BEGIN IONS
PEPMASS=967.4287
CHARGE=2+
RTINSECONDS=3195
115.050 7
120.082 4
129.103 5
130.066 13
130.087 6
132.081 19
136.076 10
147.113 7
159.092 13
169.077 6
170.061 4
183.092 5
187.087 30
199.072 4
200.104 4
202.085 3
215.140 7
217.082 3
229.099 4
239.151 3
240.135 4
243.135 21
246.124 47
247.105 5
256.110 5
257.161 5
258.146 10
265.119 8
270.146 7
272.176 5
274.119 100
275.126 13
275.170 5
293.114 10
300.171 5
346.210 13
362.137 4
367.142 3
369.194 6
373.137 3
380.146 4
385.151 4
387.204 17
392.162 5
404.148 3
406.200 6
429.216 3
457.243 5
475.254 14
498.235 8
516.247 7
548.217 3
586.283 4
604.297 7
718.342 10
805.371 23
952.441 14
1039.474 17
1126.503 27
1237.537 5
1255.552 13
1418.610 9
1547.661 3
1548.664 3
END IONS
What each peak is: 147.11 = y1, 275.17 = y2, 346.21 = y3, 475.25 = y4, 604.30 = y5, 718.34 = y6, 805.37 = y7, 952.44 = y8, 1039.47 = y9, 1126.50 = y10, 1255.55 = y11, 1418.61 = y12, 1547.66 = y13, 274.12 = b2, 387.20 = b3, 516.25 = b4, 129.10 = y1-H2O, 130.09 = y1-NH3, 257.16 = y2-H2O, 258.15 = y2-NH3, 457.24 = y4-H2O, 586.28 = y5-H2O, 1237.54 = y11-H2O, 256.11 = b2-H2O, 369.19 = b3-H2O, 498.24 = b4-H2O, 246.12 = a2, 199.07 = internal-ES-H2O, 200.10 = internal-AQ, 215.14 = internal-LE-CO, 217.08 = internal-ES, 243.14 = internal-LE, 265.12 = internal-EY-CO, 272.18 = internal-WL-CO, 293.11 = internal-EY, 300.17 = internal-WL, 362.14 = internal-YES-H2O, 373.14 = internal-NEE, 380.15 = internal-YES, 406.20 = internal-LEY, 429.22 = internal-WLE, 120.08 = F immonium, 136.08 = Y immonium, 159.09 = W immonium, 1548.66 = y13 13C
Candidates: {"SWLEYESSFSNEEAQK": "high, 99%"}
Mods: none | Molecular formula: C85H120N20O32 | Theoretical neutral mass: 1932.8378 Da | Mass error: +2.6 ppm | Intensity explained: 78% | Protein: Peptidyl-prolyl cis-trans isomerase FKBP4 (FKBP4, Q02790) | Species: Homo sapiens | Order taken from the database: S1-W2

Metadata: Taxonomy: Homo sapiens. The method of fragmentation was HCD.